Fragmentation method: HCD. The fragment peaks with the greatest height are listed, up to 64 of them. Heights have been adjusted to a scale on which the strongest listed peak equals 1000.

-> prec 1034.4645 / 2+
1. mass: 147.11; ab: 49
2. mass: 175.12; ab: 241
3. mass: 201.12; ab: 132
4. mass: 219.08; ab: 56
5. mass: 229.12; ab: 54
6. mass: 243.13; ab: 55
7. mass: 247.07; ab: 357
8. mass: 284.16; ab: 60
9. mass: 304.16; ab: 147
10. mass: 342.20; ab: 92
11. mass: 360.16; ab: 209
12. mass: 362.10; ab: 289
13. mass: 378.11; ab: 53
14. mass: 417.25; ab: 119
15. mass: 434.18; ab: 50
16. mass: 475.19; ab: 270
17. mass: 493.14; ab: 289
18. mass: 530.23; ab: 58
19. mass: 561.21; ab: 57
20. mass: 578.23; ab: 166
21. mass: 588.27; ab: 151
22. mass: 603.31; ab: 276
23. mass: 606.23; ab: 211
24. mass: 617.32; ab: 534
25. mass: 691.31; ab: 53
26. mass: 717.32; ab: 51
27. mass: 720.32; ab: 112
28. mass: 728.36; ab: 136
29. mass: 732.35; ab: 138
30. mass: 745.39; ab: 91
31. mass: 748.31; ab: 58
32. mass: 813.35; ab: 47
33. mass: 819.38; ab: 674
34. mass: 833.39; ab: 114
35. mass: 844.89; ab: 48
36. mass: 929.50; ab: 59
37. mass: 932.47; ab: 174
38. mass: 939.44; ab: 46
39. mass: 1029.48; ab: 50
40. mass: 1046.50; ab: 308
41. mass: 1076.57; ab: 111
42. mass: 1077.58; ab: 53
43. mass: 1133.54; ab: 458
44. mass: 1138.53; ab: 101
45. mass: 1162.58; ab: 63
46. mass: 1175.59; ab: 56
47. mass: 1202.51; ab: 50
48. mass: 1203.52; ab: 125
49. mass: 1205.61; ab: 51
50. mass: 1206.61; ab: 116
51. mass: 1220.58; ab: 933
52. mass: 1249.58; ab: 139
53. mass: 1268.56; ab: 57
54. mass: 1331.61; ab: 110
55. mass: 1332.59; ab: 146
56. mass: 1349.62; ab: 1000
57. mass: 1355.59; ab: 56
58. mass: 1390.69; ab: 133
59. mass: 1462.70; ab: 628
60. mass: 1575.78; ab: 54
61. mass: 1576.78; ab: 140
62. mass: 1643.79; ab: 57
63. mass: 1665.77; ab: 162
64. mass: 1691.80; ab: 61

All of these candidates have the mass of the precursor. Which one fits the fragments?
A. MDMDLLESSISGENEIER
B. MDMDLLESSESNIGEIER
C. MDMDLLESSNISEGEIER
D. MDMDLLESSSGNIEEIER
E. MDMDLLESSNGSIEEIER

C. The matched b and y ions number 13 for A, 14 for B, 17 for C, 13 for D and 14 for E.

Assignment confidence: secure, 99%
Peak labels: 175.12: y1; 201.12: int IS; 219.08: a2; 229.12: int DL; 243.13: int LE; 247.07: b2; 304.16: y2; 342.20: int DLL; 360.16: int MDL; 362.10: int DMD; 378.11: b3; 417.25: y3; 475.19: int DMDL; 493.14: b4; 578.23: a5; 603.31: y5; 606.23: b5; 732.35: y6; 819.38: y7; 932.47: y8; 1029.48: y9-NH3; 1046.50: y9; 1133.54: y10; 1220.58: y11; 1331.61: y12-H2O; 1332.59: y12-NH3; 1349.62: y12; 1462.70: y13; 1575.78: y14